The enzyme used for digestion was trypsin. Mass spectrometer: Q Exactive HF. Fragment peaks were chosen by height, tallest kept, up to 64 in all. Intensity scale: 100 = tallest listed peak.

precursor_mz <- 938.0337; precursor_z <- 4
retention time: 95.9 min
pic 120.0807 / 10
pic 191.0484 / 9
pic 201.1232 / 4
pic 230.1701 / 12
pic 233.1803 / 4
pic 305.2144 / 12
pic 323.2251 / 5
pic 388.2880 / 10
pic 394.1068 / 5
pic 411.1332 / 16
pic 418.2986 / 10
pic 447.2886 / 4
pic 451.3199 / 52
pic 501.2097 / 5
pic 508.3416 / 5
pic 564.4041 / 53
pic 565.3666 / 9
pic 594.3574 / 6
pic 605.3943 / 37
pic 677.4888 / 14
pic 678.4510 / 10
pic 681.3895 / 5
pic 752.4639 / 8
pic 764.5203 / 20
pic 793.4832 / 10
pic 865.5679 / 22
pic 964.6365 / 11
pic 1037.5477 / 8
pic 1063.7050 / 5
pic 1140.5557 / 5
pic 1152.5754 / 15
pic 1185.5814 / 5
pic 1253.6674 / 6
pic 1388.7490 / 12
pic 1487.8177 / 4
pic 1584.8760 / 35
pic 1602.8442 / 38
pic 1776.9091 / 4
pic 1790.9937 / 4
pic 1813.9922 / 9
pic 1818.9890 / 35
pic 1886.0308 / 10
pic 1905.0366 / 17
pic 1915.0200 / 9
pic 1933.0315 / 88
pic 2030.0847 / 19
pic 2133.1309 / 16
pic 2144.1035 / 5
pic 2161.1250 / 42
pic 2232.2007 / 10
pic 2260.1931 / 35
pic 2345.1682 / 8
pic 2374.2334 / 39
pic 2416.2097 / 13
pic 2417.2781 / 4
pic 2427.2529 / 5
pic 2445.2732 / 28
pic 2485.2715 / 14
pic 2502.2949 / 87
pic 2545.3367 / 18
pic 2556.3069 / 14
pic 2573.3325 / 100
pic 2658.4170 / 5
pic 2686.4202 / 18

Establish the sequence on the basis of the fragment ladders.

Precursor at m/z 938.0337 and 4+, hence neutral mass 3748.106 Da.

The y series is read from the C-terminus and starts from water plus a proton (19.018):
y1 451.3199: +432.3021 = K(+304.21)
y2 564.4041: +113.0842 = L/I
y3 677.4888: +113.0847 = L/I
y4 764.5203: +87.0315 = S
y5 865.5679: +101.0476 = T
y6 964.6365: +99.0686 = V
y7 1063.7050: +99.0685 = V
From the final y ion to the full peptide (MH+): 2685.41 = a gap that this step does not resolve

b-ion series, N-terminus onward, starting at 1.007 (a proton):
b1 418.2986: +417.2913 = L/I with the terminal +304.21
b2 565.3666: +147.0680 = F
b3 678.4510: +113.0844 = L/I
b4 793.4832: +115.0322 = tentatively D
b6 1037.5477: +244.0645 = possibly D + E (order not shown)
b7 1152.5754: +115.0277 = D
b8 1584.8760: +432.3006 = K(+304.21)
b10 1818.9890: +234.1130 = possibly A + Y, or F + S, or H + P (order not shown)
b11 1933.0315: +114.0425 = N
b12 2030.0847: +97.0532 = P
b13 2161.1250: +131.0403 = M
b14 2260.1931: +99.0681 = V
b15 2374.2334: +114.0403 = N
b16 2445.2732: +71.0398 = A
b17 2502.2949: +57.0217 = G
b18 2573.3325: +71.0376 = A
b19 2686.4202: +113.0877 = L/I

Combined: [+304.2071]-LFL<115.0322><244.0645>DK[+304.2071]<234.1130>NPMVNAGALVVTSLLK[+304.2071]. These steps give only the mass of each gap. L = Leu or Ile.

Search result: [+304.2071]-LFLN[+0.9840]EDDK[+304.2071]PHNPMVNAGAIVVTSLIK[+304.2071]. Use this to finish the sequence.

Gap 115.0322 -> N[+0.9840] (115.027)
Gap 244.0645 -> ED (244.070)
Gap 234.1130 -> PH (234.112)
Peptide mass: 3748.106 Da (calculated).

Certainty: almost certain, 99%
Assigned peaks: 451.3199 = y1+, 564.4041 = y2+, 677.4888 = y3+, 764.5203 = y4+, 865.5679 = y5+, 964.6365 = y6+, 1063.7050 = y7+, 418.2986 = b1+, 565.3666 = b2+, 678.4510 = b3+, 793.4832 = b4+, 1037.5477 = b6+, 1152.5754 = b7+, 1584.8760 = b8+, 1818.9890 = b10+, 1933.0315 = b11+, 2030.0847 = b12+, 2161.1250 = b13+, 2260.1931 = b14+, 2374.2334 = b15+, 2445.2732 = b16+, 2502.2949 = b17+, 2573.3325 = b18+, 2686.4202 = b19+, 1915.0200 = b11-H2O+, 2144.1035 = b13-NH3+, 2427.2529 = b16-H2O+, 2485.2715 = b17-NH3+, 2556.3069 = b18-NH3+, 1790.9937 = a10+, 1905.0366 = a11+, 2133.1309 = a13+, 2232.2007 = a14+, 2417.2781 = a16+, 2545.3367 = a18+, 2658.4170 = a19+, 201.1232 = int(VT), 120.0807 = Imm-F, 305.2144 = intact tag